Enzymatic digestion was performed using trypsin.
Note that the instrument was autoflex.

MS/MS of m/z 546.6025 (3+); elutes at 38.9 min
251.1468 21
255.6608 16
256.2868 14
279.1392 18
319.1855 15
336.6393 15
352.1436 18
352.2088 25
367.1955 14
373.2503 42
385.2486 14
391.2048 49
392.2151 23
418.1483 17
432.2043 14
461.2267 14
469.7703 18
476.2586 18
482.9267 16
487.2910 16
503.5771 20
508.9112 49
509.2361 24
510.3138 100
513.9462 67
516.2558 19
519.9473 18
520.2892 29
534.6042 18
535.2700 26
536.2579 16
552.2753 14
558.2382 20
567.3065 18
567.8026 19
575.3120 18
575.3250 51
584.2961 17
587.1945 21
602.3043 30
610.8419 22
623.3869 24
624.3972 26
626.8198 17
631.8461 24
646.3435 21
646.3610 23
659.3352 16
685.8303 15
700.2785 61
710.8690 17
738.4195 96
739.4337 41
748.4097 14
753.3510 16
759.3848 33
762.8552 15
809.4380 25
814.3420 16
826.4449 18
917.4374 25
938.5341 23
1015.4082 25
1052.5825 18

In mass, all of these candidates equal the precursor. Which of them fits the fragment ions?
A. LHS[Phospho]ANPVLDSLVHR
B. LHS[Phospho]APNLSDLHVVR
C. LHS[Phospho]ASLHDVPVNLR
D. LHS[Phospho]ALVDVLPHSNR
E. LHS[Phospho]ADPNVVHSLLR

Option B, LHS[Phospho]APNLSDLHVVR. The counts of b and y ions that match are 8 for A, 15 for B, 5 for C, 5 for D and 5 for E.

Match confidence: very strong, 99%
Annotation: 510.3138 [y4]; 738.4195 [y6]; 513.9462 [prec-H3PO4 3+]; 700.2785 [b6]; 575.3250 [y10 2+]; 508.9112 [y13 3+]; 391.2048 [b4-H3PO4]; 373.2503 [y3]; 602.3043 [b6-H3PO4]; 1015.4082 [b9]; 917.4374 [b9-H3PO4]; 623.3869 [y5]; 938.5341 [y8]; 610.8419 [y11 2+]; 251.1468 [b2]; 469.7703 [y8 2+]; 1052.5825 [y9]; 418.1483 [b3]; 584.2961 [b11-H3PO4 2+]; 255.6608 [y4 2+]; 685.8303 [y12-NH3 2+]; 762.8552 [y13 2+]